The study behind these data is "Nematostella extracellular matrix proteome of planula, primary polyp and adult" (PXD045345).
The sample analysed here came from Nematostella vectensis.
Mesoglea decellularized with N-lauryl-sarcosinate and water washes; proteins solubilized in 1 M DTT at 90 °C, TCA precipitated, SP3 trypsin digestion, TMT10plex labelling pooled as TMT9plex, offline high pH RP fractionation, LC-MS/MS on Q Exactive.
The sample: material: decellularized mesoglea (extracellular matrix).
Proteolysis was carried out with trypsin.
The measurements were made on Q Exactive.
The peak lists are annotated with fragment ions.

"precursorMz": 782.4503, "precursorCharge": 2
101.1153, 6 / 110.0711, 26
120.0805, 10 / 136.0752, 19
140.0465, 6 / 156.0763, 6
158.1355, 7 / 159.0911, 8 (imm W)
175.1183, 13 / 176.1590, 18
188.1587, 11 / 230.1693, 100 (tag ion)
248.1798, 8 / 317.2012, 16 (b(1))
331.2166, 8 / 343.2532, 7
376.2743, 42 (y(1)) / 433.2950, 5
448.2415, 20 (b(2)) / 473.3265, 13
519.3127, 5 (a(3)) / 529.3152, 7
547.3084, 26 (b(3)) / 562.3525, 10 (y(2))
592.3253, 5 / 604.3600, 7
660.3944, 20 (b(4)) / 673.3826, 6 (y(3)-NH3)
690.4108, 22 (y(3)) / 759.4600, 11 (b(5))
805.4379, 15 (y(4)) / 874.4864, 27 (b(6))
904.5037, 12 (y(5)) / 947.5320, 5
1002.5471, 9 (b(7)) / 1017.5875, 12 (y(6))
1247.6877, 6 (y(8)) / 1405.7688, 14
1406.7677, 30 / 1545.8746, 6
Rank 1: (+229.16)-SMVIVDQWK(+229.16)
Assignment confidence: 99%
Lower-ranked matches: none close
Theoretical neutral mass: 1562.8896 Da; Precursor mass error: -2.3 ppm; Intensity explained: 61%; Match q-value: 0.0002; From protein: PAN2-PAN3 deadenylation complex subunit PAN3 (PAN3, A7SCD7); Taxon: Nematostella vectensis; Stretches of unproven order: none